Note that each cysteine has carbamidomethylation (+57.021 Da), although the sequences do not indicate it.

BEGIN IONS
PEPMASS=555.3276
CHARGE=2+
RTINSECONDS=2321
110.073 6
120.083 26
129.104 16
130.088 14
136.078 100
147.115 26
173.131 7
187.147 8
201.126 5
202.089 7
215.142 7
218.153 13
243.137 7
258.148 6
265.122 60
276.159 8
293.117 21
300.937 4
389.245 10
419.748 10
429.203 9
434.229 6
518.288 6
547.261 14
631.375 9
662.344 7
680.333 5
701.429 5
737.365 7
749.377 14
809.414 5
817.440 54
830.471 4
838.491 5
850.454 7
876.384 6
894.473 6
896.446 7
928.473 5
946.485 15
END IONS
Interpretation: ASLHNVDLIK
Conf.: secure
Formula: C49H84N14O15
Theoretical neutral mass: 1108.6241 Da
Mass error: +14.9 ppm
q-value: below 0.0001
Neutral mass: 1108.641 Da
Interpreted peaks:
  110.073 imm H
  129.104 y1-H2O+
  130.088 y1-NH3+
  147.115 y1+
  419.748 y7++
  701.429 y6+
  737.365 b7+
  838.491 y7+
  850.454 b8+
Likely also present: YEGELEIEK, charge 2, m/z 555.28; its peaks: y2+ 276.159, b2+ 293.117, y3+ 389.245, y4+ 518.288, y5+ 631.375, y7+ 817.440, y8+ 946.485

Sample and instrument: The sample: material: bacterial cells; medium: meat simulation medium; time: exponential growth phase. Proteolytic enzyme: trypsin. Instrument: Q Exactive HF-X (fragmentation by HCD).